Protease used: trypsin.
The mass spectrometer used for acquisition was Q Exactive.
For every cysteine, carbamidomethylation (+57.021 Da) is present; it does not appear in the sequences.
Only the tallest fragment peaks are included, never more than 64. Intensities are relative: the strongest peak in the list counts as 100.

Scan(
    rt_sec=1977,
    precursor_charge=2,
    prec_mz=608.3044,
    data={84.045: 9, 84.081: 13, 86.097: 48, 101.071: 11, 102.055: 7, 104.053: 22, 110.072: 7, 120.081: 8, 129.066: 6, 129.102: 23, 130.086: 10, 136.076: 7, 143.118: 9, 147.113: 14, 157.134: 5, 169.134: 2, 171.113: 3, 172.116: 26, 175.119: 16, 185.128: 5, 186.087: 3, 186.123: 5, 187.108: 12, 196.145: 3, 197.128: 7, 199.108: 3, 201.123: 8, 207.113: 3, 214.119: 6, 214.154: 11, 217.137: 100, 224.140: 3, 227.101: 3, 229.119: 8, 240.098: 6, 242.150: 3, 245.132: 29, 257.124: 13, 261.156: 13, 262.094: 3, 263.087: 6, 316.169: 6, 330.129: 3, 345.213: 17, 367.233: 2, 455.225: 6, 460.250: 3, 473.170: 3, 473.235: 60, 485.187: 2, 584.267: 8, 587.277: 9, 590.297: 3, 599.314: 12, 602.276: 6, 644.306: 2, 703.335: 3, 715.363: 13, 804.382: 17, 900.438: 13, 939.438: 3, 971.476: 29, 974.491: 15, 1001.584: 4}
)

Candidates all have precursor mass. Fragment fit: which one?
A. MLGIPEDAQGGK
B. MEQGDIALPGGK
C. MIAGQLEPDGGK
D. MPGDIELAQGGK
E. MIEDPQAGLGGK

Selected: C, MIAGQLEPDGGK.

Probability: 99%
Annotated peaks: E-H2O immonium (84.045), K-NH3 immonium (84.081), L/I immonium (86.097), Q immonium (101.071), E immonium (102.055), M immonium (104.053), internal AG (129.066), y1-H2O (129.102), y1-NH3 (130.086), y1 (147.113), internal IA-CO (157.134), internal IA (185.128), internal GQ (186.087), y2-H2O (186.123), y2-NH3 (187.108), internal EP-CO (199.108), a2 (217.137), internal EP (227.101), b2 (245.132), internal AGQ (257.124), y3 (261.156), b3 (316.169), y5-H2O (455.225), y5 (473.235), y6-H2O (584.267), y6 (602.276), y7 (715.363), y9 (900.438), y10 (971.476)
Apparently also in the isolation window: QLGITNEGVER [z=2] - y1 (175.119), b2 (242.150), y4 (460.250), y6 (703.335), y7 (804.382), y9 (974.491)